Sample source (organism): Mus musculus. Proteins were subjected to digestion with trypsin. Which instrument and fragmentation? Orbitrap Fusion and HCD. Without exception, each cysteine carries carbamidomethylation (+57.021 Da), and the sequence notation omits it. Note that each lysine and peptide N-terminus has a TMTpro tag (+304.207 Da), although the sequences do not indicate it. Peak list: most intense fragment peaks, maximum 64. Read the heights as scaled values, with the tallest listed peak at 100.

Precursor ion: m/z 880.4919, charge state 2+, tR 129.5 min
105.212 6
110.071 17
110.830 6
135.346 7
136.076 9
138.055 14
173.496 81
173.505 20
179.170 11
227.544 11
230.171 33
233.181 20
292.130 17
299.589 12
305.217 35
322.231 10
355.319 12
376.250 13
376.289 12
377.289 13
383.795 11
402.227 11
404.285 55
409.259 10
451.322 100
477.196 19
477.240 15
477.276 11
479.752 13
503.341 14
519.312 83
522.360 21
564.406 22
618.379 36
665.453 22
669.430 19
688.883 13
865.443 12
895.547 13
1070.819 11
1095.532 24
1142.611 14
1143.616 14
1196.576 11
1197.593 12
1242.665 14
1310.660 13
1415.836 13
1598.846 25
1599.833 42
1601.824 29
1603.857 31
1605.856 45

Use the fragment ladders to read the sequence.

Precursor m/z = 880.4919, charge = 2+, neutral mass = 1758.969 Da.

y ions read from the C-terminal end; the starting point is water plus a proton (19.018):
y1 451.322: +432.304 = K(+304.21)
y2 564.406: +113.084 = L/I
y3 665.453: +101.047 = T
y5 895.547: +230.094 = a gap (could be E + T, or M + V, in either order)
y7 1142.611: +247.064 = a gap (could be C(+57.02) + S, in either order)
Whole peptide (MH+) minus the last y ion: 617.37 = a gap (residues unknown)

b ladder, read from the N-terminal end, beginning with a proton (1.007):
b1 404.285: +403.278 = V with the terminal +304.21
b2 519.312: +115.027 = D
b3 618.379: +99.067 = V
b5 865.443: +247.064 = a gap (could be C(+57.02) + S, in either order)
b7 1095.532: +230.089 = a gap (could be E + T, or M + V, in either order)
b8 1196.576: +101.044 = T
Gap between the last b ion and the whole peptide (MH+, less water): 545.39 = a gap (could be K(+304.21) + L/I, in either order)

Putting the steps together: VDV[247.064][230.089]TLK. This is not a full sequence. Read L as L or I.

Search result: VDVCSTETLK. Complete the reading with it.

247.064 Da is C[Carbamidomethyl]S, whose residues add up to 247.063.
230.089 Da is TE, whose residues add up to 230.090.
The whole peptide comes to 1758.968 Da, against 1758.969 measured.

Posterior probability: 99%
Fragment matches:
305.217	cleaved tag
376.289	a1
404.285	b1
451.322	y1
519.312	b2
564.406	y2
618.379	b3
665.453	y3
865.443	b5
895.547	y5
1095.532	b7
1142.611	y7
1143.616	y7 isotope
1196.576	b8